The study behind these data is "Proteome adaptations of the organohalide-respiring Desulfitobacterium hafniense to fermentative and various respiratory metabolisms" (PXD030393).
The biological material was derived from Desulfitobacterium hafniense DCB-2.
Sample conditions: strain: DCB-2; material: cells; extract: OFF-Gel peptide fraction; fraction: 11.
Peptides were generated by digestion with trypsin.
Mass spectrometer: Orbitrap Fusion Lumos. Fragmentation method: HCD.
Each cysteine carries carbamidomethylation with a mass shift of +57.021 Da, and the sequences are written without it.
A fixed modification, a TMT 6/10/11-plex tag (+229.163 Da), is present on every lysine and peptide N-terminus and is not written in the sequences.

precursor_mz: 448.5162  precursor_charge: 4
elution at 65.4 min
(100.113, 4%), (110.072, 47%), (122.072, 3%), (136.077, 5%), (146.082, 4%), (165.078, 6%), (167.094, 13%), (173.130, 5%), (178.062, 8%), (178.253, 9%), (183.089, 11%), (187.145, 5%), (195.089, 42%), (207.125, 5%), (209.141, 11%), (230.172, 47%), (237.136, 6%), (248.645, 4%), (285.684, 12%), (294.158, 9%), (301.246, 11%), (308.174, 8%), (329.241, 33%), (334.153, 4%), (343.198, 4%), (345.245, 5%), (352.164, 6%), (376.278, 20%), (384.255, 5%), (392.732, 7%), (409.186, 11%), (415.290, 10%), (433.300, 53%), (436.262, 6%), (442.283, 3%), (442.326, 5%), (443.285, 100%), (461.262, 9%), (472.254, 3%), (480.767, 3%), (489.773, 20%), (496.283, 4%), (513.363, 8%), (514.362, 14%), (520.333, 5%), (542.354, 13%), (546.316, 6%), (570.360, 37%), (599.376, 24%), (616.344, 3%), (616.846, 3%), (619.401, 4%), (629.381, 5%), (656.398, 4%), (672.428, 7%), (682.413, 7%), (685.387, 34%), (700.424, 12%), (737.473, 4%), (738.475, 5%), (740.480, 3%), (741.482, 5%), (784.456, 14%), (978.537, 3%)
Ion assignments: 443.285 = b2, 433.300 = y2, 230.172 = tag ion, 110.072 = H immonium, 195.089 = int. GH, 570.360 = y3, 685.387 = y4, 329.241 = b1, 599.376 = b4, 376.278 = y1, 489.773 = y7^2, 784.456 = y5, 514.362 = a3, 542.354 = b3, 167.094 = int. GH-28, 700.424 = b5, 285.684 = y3^2, 301.246 = a1, 209.141 = int. HV-28, 409.186 = int. GHVD, 415.290 = a2, 461.262 = y6^2, 294.158 = int. GHV, 308.174 = int. IGH, 392.732 = y5^2, 672.428 = a5, 682.413 = b5-18, 237.136 = int. HV, 352.164 = int. HVD, 546.316 = y8^2, 343.198 = y4^2, 616.846 = y10-18^2+i, 616.344 = y10-18^2, 978.537 = y7, 480.767 = y7-18^2
Assignment: VNVGTIGHVDHGK
How sure: 99%
Alternative assignments: none in contention
PTMs: only the fixed ones
Chemical formula: C73[13C]8H133N21[15N]2O22
Calculated mass: 1790.0205 Da
Share of listed intensity explained: 82%
Cleavages seen: 12 of 12
Protein: Elongation factor Tu (tuf, B8G1W4)
Position in protein: 13-25
Taxon: Desulfitobacterium hafniense
Neutral mass: 1790.036 Da